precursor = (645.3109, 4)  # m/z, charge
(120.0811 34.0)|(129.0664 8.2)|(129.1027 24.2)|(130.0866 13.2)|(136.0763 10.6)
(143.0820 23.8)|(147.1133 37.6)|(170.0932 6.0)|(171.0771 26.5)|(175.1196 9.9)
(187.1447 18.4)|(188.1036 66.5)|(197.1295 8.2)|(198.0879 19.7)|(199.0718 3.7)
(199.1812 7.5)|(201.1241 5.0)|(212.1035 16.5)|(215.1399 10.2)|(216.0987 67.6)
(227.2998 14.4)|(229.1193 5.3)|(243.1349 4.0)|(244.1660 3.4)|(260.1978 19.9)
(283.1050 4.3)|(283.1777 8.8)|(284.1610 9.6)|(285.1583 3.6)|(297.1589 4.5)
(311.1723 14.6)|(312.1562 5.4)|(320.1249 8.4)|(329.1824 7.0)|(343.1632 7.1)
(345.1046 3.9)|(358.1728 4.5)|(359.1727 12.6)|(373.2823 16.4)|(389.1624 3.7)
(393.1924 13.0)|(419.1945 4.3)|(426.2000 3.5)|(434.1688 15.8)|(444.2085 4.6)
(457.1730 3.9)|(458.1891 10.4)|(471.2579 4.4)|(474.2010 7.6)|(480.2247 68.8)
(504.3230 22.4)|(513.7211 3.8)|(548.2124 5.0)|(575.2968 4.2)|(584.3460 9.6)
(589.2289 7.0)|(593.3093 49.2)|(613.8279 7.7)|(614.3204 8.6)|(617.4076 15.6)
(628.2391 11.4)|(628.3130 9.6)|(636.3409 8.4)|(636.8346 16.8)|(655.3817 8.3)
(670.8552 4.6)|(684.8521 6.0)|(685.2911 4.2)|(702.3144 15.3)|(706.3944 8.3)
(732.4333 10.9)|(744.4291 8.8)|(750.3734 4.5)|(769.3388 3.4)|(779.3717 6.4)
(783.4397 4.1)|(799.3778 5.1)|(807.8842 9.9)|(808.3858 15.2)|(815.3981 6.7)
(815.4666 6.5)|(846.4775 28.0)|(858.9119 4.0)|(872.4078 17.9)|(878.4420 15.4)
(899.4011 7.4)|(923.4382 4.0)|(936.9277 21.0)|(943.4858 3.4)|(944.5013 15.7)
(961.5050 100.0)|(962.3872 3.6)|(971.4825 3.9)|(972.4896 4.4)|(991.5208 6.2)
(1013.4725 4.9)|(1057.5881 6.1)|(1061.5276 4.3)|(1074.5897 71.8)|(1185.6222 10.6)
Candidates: {"KNDLLAQYDGHLMDEELLSSMR": "firm"}
Monoisotopic mass: 2577.2203 Da | Bond coverage: 17 of 21 | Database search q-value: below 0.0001 | Observed mass: 2577.214 Da | Residues whose order the peaks leave open: K1-N2, Y8-D9, G10-H11, S20-M21
Peak labels:
| m/z | ion |
|---|---|
| 136.0763 | Imm-Y |
| 171.0771 | b3-NH3++ |
| 175.1196 | y1 |
| 284.1610 | b5-NH3++ |
| 297.1589 | y5++ |
| 343.1632 | int NDL |
| 358.1728 | b3 |
| 393.1924 | y3 |
| 419.1945 | int LSSM |
| 471.2579 | b4 |
| 480.2247 | y4 |
| 575.2968 | y5-H2O |
| 584.3460 | b5 |
| 593.3093 | y5 |
| 628.3130 | b11++ |
| 655.3817 | b6 |
| 684.8521 | b12++ |
| 706.3944 | y6 |
| 750.3734 | b13++ |
| 779.3717 | y20+++ |
| 783.4397 | b7 |
| 799.3778 | b14-NH3++ |
| 807.8842 | b14++ |
| 808.3858 | b14++ 13C |
| 872.4078 | b15++ |
| 936.9277 | b16++ |
| 1061.5276 | b9 |

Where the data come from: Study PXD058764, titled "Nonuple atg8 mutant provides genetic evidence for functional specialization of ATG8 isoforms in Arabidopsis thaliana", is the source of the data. Sample origin: Arabidopsis thaliana. Sample conditions: strain: Col-0; material: seedlings, 7-day-old; extract: streptavidin pull-down of biotinylated proteins, on-bead trypsin digest. Proteolysis: trypsin. Instrument: Orbitrap Exploris 480; fragmentation: HCD.